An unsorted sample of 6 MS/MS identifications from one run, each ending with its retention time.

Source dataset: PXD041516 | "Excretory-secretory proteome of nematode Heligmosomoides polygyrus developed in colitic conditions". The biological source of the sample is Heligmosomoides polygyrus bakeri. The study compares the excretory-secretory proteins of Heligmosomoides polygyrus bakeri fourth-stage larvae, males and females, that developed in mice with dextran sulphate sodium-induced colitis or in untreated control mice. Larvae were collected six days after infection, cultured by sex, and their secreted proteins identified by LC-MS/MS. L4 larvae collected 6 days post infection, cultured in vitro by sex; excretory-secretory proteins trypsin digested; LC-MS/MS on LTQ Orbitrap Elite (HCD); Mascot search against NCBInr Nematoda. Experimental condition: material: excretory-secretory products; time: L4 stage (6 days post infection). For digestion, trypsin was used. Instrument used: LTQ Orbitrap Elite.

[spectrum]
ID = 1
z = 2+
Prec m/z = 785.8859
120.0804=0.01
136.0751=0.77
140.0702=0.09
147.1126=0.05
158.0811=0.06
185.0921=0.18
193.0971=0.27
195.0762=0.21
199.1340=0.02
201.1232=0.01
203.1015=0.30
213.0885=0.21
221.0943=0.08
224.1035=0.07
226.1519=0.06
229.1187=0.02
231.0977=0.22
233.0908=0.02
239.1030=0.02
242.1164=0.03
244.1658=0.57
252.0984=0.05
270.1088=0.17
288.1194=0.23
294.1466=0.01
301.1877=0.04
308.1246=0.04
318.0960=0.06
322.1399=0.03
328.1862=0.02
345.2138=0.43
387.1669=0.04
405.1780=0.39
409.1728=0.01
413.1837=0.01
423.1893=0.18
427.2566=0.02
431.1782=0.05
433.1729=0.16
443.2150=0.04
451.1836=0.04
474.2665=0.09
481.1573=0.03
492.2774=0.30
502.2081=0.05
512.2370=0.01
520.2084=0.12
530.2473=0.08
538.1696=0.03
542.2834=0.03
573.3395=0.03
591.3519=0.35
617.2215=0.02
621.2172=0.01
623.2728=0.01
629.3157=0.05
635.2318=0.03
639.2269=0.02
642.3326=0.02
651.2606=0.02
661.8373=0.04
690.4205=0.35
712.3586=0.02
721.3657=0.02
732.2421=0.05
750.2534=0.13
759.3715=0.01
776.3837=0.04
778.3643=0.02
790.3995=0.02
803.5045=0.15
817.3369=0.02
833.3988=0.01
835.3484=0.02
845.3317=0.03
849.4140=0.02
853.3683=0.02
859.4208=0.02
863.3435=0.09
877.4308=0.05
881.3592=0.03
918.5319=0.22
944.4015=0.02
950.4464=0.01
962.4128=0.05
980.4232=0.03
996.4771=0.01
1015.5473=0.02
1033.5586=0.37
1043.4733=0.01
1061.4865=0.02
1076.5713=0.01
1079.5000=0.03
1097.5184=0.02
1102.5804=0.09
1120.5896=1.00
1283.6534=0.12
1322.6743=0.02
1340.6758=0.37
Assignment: ETGYSDDIVVFTPK
Reliability: secure
Peak labels: 147.1126 y1 | 244.1658 y2 | 345.2138 y3 | 492.2774 y4 | 591.3519 y5 | 690.4205 y6 | 803.5045 y7 | 918.5319 y8 | 1033.5586 y9 | 1120.5896 y10 | 1283.6534 y11 | 642.3326 y11++ | 1340.6758 y12 | 721.3657 y13++ | 231.0977 b2 | 288.1194 b3 | 451.1836 b4 | 881.3592 b8 | 980.4232 b9 | 1079.5000 b10 | 328.1862 y3-NH3 | 573.3395 y5-H2O | 1015.5473 y9-H2O | 1102.5804 y10-H2O | 1322.6743 y12-H2O | 661.8373 y12-H2O++ | 712.3586 y13-H2O++ | 213.0885 b2-H2O | 270.1088 b3-H2O | 433.1729 b4-H2O | 520.2084 b5-H2O | 635.2318 b6-H2O | 750.2534 b7-H2O | 863.3435 b8-H2O | 962.4128 b9-H2O | 1061.4865 b10-H2O | 203.1015 a2 | 423.1893 a4 | 193.0971 internal-GY-CO | 201.1232 internal-DI-CO | 221.0943 internal-GY | 229.1187 internal-DI | 308.1246 internal-GYS | 318.0960 internal-SDD | 322.1399 internal-TGY | 409.1728 internal-TGYS | 427.2566 internal-DIVV | 431.1782 internal-SDDI | 443.2150 internal-DDIV | 481.1573 internal-YSDD | 120.0804 imm F | 136.0751 imm Y
Recorded at 98.9 min

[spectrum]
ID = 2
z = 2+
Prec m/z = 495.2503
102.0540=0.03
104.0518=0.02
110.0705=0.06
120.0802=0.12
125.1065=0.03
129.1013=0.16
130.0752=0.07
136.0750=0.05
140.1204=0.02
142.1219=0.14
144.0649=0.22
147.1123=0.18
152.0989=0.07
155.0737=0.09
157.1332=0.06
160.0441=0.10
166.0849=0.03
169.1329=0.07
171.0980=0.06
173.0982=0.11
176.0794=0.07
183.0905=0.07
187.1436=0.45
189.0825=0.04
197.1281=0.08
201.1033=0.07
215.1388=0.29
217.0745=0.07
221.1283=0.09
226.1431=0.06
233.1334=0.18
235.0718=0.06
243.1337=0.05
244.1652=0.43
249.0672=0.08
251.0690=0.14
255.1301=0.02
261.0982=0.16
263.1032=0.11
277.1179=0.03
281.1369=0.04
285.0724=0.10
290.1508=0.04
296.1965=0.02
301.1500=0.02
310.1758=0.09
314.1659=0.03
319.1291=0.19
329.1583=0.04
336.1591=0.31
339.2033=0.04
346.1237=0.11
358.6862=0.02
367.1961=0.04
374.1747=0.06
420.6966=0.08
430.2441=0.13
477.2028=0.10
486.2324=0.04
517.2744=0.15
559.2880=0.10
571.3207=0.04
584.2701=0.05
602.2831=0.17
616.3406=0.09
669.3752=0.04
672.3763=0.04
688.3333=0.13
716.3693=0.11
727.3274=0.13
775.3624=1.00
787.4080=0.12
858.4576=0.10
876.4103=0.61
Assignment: LTSEEWPK
Reliability: secure
Peak labels: 147.1123 y1 | 244.1652 y2 | 430.2441 y3 | 559.2880 y4 | 688.3333 y5 | 775.3624 y6 | 876.4103 y7 | 215.1388 b2 | 129.1013 y1-H2O | 336.1591 y5-NH3++ | 197.1281 b2-H2O | 187.1436 a2 | 346.1237 internal-SEE | 102.0540 imm E
Recorded at 57.8 min

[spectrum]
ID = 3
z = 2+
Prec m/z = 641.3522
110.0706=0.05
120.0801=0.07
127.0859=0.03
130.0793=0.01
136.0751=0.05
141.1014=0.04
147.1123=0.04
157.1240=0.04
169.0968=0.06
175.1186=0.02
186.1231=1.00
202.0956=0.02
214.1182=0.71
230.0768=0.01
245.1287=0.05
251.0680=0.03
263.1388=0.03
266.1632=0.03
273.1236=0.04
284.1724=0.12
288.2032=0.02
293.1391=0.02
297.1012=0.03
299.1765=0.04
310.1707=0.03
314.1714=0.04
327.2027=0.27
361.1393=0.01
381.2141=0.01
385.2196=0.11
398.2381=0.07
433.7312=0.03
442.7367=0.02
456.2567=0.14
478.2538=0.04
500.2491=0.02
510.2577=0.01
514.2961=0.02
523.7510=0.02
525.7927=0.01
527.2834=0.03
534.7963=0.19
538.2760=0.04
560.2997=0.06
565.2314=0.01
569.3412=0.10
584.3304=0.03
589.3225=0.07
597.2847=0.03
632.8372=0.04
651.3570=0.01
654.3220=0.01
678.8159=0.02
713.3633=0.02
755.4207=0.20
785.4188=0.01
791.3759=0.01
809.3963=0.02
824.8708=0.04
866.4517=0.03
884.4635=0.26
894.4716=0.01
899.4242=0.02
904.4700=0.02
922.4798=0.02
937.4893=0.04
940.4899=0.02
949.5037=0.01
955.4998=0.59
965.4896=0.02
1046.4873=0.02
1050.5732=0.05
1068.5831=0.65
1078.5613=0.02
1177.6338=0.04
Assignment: NVLAEWLATHK
Reliability: secure
Peak labels: 147.1123 y1 | 284.1724 y2 | 385.2196 y3 | 456.2567 y4 | 569.3412 y5 | 755.4207 y6 | 884.4635 y7 | 442.7367 y7++ | 955.4998 y8 | 478.2538 y8++ | 1068.5831 y9 | 534.7963 y9++ | 584.3304 y10++ | 214.1182 b2 | 327.2027 b3 | 398.2381 b4 | 527.2834 b5 | 713.3633 b6 | 266.1632 y2-H2O | 866.4517 y7-H2O | 433.7312 y7-H2O++ | 937.4893 y8-H2O | 1050.5732 y9-H2O | 525.7927 y9-H2O++ | 381.2141 b4-NH3 | 510.2577 b5-NH3 | 186.1231 a2 | 632.8372 p-NH3++ | 314.1714 internal-LAE | 500.2491 internal-LAEW | 110.0706 imm H
Recorded at 107.0 min

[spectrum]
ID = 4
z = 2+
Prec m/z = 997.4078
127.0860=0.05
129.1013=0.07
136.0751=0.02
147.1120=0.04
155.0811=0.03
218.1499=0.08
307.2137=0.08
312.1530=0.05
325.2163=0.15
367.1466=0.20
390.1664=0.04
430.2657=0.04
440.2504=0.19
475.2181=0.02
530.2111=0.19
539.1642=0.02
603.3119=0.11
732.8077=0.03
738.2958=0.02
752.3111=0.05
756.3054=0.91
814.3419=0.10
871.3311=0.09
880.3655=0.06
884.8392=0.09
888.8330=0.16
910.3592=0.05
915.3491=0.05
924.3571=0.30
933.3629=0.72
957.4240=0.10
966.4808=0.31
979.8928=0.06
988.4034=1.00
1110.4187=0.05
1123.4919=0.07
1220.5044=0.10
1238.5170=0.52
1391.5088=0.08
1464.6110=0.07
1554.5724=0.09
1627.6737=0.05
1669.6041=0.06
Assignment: KPVDYC(mmts)QDKDPEYC(mmts)AK
Reliability: secure
Peak labels: 147.1120 y1 | 218.1499 y2 | 367.1466 y3 | 530.2111 y4 | 756.3054 y6 | 871.3311 y7 | 1391.5088 y11 | 1554.5724 y12 | 1669.6041 y13 | 884.8392 y14++ | 933.3629 y15++ | 440.2504 b4 | 603.3119 b5 | 752.3111 b6 | 880.3655 b7 | 1123.4919 b9 | 1238.5170 b10 | 1464.6110 b12 | 732.8077 b12++ | 1627.6737 b13 | 814.3419 b13++ | 888.8330 b14++ | 924.3571 b15++ | 129.1013 y1-H2O | 738.2958 y6-H2O | 307.2137 b3-H2O | 1220.5044 b10-H2O | 915.3491 b15-H2O++ | 988.4034 p-H2O++ | 312.1530 internal-PVD | 390.1664 internal-PEY | 475.2181 internal-PVDY | 539.1642 internal-PEYC(mmts) | 136.0751 imm Y
Recorded at 75.6 min

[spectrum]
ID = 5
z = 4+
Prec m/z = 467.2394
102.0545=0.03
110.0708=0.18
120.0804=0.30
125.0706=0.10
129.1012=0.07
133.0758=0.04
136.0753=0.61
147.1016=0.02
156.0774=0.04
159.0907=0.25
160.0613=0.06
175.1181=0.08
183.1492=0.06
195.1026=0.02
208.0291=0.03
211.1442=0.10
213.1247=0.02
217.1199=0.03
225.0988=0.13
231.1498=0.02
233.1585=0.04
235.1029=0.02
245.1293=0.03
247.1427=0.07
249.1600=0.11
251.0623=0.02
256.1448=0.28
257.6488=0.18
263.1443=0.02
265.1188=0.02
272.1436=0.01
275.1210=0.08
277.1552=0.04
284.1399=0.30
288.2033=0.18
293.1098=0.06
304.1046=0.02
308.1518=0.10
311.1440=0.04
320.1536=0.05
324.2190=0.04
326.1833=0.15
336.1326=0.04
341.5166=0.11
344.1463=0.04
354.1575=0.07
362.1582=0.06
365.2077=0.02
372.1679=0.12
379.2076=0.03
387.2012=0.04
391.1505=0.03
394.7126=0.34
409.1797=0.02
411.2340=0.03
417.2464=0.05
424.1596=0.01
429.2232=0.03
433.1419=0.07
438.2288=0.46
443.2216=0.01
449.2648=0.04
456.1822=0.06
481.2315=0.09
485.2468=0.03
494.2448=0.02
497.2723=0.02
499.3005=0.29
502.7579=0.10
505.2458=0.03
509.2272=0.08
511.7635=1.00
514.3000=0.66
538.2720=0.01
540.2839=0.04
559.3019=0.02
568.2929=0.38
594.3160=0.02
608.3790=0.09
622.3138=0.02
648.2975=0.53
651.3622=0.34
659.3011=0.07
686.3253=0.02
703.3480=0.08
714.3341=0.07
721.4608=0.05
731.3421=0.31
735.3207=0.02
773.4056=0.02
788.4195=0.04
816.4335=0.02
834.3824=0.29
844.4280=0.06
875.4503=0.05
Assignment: KFYEYLFSHHPELR
Reliability: secure
Peak labels: 175.1181 y1 | 288.2033 y2 | 417.2464 y3 | 514.3000 y4 | 651.3622 y5 | 326.1833 y5++ | 788.4195 y6 | 394.7126 y6++ | 875.4503 y7 | 438.2288 y7++ | 511.7635 y8++ | 379.2076 y9+++ | 731.3421 b5 | 844.4280 b6 | 497.2723 y4-NH3 | 429.2232 y7-H2O++ | 502.7579 y8-H2O++ | 559.3019 y9-H2O++ | 703.3480 a5 | 816.4335 a6 | 225.0988 internal-SH | 249.1600 internal-YL-CO | 277.1552 internal-YL | 344.1463 internal-SHH-H2O | 354.1575 internal-FSH-H2O | 362.1582 internal-SHH | 372.1679 internal-FSH | 509.2272 internal-FSHH | 102.0545 imm E | 110.0708 imm H | 120.0804 imm F | 136.0753 imm Y
Recorded at 92.6 min

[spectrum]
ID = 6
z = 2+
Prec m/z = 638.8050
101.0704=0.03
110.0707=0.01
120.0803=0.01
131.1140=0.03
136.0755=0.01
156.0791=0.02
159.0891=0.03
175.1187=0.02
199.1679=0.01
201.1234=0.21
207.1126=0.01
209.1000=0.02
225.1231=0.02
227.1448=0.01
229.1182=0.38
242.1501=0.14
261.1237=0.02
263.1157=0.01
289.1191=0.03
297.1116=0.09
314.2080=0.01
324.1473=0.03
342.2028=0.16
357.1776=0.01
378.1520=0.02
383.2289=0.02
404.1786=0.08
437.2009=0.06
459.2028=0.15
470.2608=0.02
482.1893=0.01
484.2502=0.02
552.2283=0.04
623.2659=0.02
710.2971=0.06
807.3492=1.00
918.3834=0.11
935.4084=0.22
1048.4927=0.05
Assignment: DLIQPSADLC(mmts)R
Reliability: secure
Peak labels: 175.1187 y1 | 437.2009 y3 | 552.2283 y4 | 623.2659 y5 | 710.2971 y6 | 807.3492 y7 | 404.1786 y7++ | 935.4084 y8 | 1048.4927 y9 | 229.1182 b2 | 342.2028 b3 | 470.2608 b4 | 918.3834 y8-NH3 | 459.2028 y8-H2O++ | 201.1234 a2 | 314.2080 a3 | 242.1501 internal-IQ | 101.0704 imm Q
Recorded at 104.9 min